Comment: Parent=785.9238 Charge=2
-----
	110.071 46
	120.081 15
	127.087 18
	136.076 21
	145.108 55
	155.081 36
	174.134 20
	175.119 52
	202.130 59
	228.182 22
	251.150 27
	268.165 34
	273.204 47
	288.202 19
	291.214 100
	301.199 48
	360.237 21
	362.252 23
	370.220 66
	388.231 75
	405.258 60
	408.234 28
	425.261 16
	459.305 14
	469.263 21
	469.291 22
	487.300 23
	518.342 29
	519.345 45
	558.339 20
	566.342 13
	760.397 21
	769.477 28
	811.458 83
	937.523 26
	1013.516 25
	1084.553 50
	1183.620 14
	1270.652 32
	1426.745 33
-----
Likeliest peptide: (+144.10)-GVSVASDWSIHLR - secure, 99%
PTMs: an iTRAQ 4-plex tag on the N-terminus | Molecular formula: C67[13C]3H111N20[15N]O20 | Theoretical neutral mass: 1569.8385 Da | Error: -3.5 ppm | Share of listed intensity explained: 63% | Backbone bonds with an ion: 9 of 12 | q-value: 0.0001 | Protein: Neutral alpha-glucosidase AB (Ganab, Q8BHN3) | Organism: Mus musculus | Observed mass: 1569.833 Da | Residues whose order the peaks leave open: S6-D7, W8-I10
Peaks accounted for:
-----
	110.071 46 immonium H
	120.081 15 unassigned
	127.087 18 unassigned
	136.076 21 unassigned
	145.108 55 cleaved tag
	155.081 36 unassigned
	174.134 20 a1
	175.119 52 y1
	202.130 59 b1
	228.182 22 unassigned
	251.150 27 int IH
	268.165 34 unassigned
	273.204 47 a2
	288.202 19 y2
	291.214 100 unassigned
	301.199 48 b2
	360.237 21 a3
	362.252 23 unassigned
	370.220 66 b3-H2O
	388.231 75 b3
	405.258 60 unassigned
	408.234 28 y3-NH3
	425.261 16 y3
	459.305 14 a4
	469.263 21 unassigned
	469.291 22 b4-H2O
	487.300 23 b4
	518.342 29 unassigned
	519.345 45 unassigned
	558.339 20 b5
	566.342 13 unassigned
	760.397 21 b7
	769.477 28 unassigned
	811.458 83 y6
	937.523 26 unassigned
	1013.516 25 y8
	1084.553 50 y9
	1183.620 14 y10
	1270.652 32 y11
	1426.745 33 unassigned
-----

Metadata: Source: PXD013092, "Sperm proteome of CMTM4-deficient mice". This one is from Mus musculus. Recorded for this sample: material: sperm; itraq mix: Cmtm4 knockout and wild type. Digestion: trypsin. The measurements were made on Q Exactive.